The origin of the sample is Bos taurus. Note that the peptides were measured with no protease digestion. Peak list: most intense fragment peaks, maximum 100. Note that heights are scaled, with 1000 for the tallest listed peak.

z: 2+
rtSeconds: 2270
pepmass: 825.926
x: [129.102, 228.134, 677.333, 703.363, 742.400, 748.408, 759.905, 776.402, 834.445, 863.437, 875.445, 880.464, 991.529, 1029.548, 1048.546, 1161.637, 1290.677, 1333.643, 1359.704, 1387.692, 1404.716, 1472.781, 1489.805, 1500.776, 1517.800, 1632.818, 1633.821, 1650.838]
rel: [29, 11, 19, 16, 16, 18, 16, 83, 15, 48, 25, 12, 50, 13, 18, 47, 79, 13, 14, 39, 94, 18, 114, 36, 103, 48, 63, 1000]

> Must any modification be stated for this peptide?
No, nothing to report.

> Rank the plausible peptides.
GVNRSYVSKGLENID
Confidence: 99%

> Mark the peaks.
ion	m/z
y8	875.445
b6	677.333
b7	776.402
b8	863.437
b9	991.529
b10	1048.546
b11	1161.637
b12	1290.677
b13	1404.716
b14	1517.800
b13-NH3	1387.692
b14-NH3	1500.776
a2	129.102
a7	748.408
a14	1489.805
prec	1650.838

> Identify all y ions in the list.
y8.

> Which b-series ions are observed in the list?
b6, b7, b8, b9, b10, b11, b12, b13 and b14.

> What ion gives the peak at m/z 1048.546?
m/z 1048.546 is labelled b10, which refers to the first 10 residues (GVNRSYVSKG), charge 1+.

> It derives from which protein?
NADH dehydrogenase [ubiquinone] 1 alpha subcomplex subunit 1 (NDUFA1, Q02377), residues 56 to 70.